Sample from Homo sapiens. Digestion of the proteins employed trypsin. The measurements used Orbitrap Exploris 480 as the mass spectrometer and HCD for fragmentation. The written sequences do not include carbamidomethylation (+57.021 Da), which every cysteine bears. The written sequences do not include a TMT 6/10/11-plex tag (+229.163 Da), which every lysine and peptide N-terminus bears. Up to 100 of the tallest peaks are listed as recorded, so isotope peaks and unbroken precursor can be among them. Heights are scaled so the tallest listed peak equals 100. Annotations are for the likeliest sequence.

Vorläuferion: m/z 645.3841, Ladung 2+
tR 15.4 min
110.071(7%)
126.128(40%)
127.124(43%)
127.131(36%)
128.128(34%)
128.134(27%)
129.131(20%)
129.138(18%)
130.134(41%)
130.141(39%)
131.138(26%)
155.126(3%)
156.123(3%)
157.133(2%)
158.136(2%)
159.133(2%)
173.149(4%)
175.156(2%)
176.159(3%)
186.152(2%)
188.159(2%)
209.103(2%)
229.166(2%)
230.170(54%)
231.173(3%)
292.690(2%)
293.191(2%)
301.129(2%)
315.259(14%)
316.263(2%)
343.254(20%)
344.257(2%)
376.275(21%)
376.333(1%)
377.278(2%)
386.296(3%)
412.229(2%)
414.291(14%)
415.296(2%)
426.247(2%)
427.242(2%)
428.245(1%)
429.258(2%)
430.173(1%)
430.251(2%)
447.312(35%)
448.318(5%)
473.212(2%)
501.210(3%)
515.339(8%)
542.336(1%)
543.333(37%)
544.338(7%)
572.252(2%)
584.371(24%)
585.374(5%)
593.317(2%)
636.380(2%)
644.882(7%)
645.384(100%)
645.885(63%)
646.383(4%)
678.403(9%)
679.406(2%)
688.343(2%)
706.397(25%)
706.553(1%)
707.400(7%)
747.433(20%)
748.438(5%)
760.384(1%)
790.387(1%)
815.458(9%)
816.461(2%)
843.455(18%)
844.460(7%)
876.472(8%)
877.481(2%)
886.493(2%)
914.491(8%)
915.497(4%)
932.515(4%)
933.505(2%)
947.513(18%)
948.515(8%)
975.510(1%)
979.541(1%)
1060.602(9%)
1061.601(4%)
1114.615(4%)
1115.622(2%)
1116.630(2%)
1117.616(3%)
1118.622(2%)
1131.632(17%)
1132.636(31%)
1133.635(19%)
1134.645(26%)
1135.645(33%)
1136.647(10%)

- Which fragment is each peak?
  376.275 y1, 447.312 y2, 584.371 y3, 747.433 y4, 876.472 y5, 947.513 y6, 343.254 b1, 414.291 b2, 543.333 b3, 706.397 b4, 843.455 b5, 914.491 b6, 315.259 a1, 386.296 a2, 515.339 a3, 678.403 a4, 815.458 a5, 886.493 a6, 636.380 precursor-H2O 2+, 645.384 precursor 2+, 209.103 int(HA), 301.129 int(YH), 430.173 int(EYH), 501.210 int(AEYH), 110.071 imm. H, 230.170 whole tag, 126.128 reporter, 127.124 reporter, 127.131 reporter, 128.128 reporter, 128.134 reporter, 129.131 reporter, 129.138 reporter, 130.134 reporter, 130.141 reporter, 131.138 reporter, 231.173 whole tag M+1, 316.263 a1 M+1, 344.257 b1 M+1, 377.278 y1 M+1, 415.296 b2 M+1, 448.318 y2 M+1, 544.338 b3 M+1, 585.374 y3 M+1, 645.885 precursor 2+ M+1, 646.383 precursor 2+ M+2, 679.406 a4 M+1, 707.400 b4 M+1, 748.438 y4 M+1, 816.461 a5 M+1, 844.460 b5 M+1, 877.481 y5 M+1, 915.497 b6 M+1, 948.515 y6 M+1

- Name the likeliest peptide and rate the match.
  LAEYHAK
Confidence: secure
Alternative assignments: n/a

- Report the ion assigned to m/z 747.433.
  m/z 747.433 corresponds to y4, i.e. the last 4 residues (YHAK), charge 1+.

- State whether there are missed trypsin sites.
  It has none.